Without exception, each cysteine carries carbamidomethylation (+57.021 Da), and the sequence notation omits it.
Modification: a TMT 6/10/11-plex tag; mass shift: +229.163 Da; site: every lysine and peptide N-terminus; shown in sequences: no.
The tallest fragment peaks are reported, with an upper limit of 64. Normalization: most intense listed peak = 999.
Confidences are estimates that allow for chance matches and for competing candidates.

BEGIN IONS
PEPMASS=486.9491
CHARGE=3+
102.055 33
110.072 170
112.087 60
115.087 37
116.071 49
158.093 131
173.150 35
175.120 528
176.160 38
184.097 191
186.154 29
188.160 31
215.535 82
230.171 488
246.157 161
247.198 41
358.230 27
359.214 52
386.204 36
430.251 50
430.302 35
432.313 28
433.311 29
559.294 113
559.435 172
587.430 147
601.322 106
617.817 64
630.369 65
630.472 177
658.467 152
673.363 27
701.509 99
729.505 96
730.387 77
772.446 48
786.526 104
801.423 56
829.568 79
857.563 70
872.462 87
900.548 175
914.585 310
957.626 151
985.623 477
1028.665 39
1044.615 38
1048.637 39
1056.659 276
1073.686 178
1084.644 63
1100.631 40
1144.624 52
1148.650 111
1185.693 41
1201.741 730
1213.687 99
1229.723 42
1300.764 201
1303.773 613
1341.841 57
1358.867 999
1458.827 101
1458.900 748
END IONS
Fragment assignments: 175.120 = y1 +R; 246.157 = y2 +A; 900.548 = y6; 1100.631 = y8 +AE; 359.214 = b1 +E; 430.251 = b2 +A; 559.294 = b3 +E; 1084.644 = b6 +PAK; 1213.687 = b7 +E; 158.093 = y1-NH3; 1185.693 = a7; 1458.827 = precursor; 102.055 = E immonium; 112.087 = R-NH3 immonium; 230.171 = cleaved tag
Possible peptides:
1. EAEPAKEAR [probable, 90%]
PTMs: only the fixed ones
Elemental formula: C57[13C]8H109N15[15N]2O20
Calculated mass: 1457.8244 Da
Mass error: +0.7 ppm
Intensity explained: 22%
Bonds covered: 6 of 8
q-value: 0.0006
Protein: Nischarin (NISCH, Q9Y2I1)
Organism: Homo sapiens
Neutral mass: 1457.825 Da
Residues the ladder does not order: P4-K6

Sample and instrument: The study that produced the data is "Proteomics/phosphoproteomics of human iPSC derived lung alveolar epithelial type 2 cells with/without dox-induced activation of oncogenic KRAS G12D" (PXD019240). Material from Homo sapiens was analysed. Recorded for this sample: strain: iPSC line with NKX2-1 GFP and SFTPC tdTomato reporters; material: iPSC-derived alveolar epithelial type 2 cells; genotype: doxycycline-inducible KRAS G12D in AAVS1; extract: whole proteome; tmt mix: doxycycline vs vehicle. The digest was prepared with trypsin. Measured on Q Exactive HF-X. Fragment peaks have been charge-reduced to 1+ wherever their charge could be determined.